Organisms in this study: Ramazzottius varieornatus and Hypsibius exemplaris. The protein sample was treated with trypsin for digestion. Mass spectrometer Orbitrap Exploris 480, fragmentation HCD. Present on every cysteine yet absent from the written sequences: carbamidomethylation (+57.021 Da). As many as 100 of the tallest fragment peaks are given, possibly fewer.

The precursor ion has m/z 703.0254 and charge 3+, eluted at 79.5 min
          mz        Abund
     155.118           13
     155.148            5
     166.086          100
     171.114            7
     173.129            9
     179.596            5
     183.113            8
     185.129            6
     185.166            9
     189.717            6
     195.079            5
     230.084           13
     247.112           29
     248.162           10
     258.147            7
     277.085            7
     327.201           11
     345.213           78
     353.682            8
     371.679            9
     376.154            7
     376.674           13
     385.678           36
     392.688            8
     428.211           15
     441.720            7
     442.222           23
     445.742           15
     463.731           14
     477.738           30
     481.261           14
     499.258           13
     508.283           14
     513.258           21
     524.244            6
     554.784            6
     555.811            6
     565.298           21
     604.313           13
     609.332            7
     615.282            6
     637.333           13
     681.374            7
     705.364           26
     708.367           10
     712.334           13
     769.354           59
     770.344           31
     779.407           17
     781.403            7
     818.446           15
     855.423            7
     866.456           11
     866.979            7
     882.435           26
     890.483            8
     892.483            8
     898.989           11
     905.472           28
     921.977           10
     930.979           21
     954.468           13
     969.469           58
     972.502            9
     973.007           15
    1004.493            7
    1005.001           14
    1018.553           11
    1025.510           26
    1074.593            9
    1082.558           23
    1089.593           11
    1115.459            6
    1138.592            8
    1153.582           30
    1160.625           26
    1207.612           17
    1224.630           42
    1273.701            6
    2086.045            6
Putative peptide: VM(ox)EGISHIAALSLGM(ox)GYPTK
Chance of being right: 0.99
Other contenders: nothing close
Mods: oxidation on M2 and oxidation on M15; Calculated monoisotopic mass: 2106.0489 Da; Intensity explained: 68%; Backbone bonds with an ion: 16 of 19; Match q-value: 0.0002; Protein match: 60S acidic ribosomal protein P0 (RvY_18550-1, A0A1D1W672); Location: 215-234; Organism: Ramazzottius varieornatus; Stretches of unproven order: G4-I5, S6-H7, T19-K20
Fragment matches: y2 at 248.162; y3 at 345.213; y4 at 508.283; y5 at 565.298; y6 at 712.334; y7 at 769.354; y8 at 882.435; y8(2+) at 441.720; y9 at 969.469; y10 at 1082.558; y11 at 1153.582; y12 at 1224.630; y15(2+) at 781.403; y17(2+) at 866.456; y18(2+) at 930.979; y19(2+) at 1004.493; b2 at 247.112; b3 at 376.154; b7 at 770.344; b7(2+) at 385.678; b8(2+) at 442.222; b9 at 954.468; b9(2+) at 477.738; b10 at 1025.510; b10(2+) at 513.258; b11 at 1138.592; y3-H2O at 327.201; y8-CH4SO at 818.446; y9-CH4SO at 905.472; y10-CH4SO at 1018.553; y11-CH4SO at 1089.593; y12-CH4SO at 1160.625; y18-H2O(2+) at 921.977; y19-CH4SO(2+) at 972.502; b2-CH4SO at 183.113; b6-H2O at 615.282; b7-H2O(2+) at 376.674; b11-CH4SO at 1074.593; b12-H2O at 1207.612; b12-H2O(2+) at 604.313; internal GI at 171.114; internal IA at 185.129; internal GIS at 258.147; internal M(ox)E at 277.085; y19-CH4SO(2+) isotope at 973.007; y19(2+) isotope at 1005.001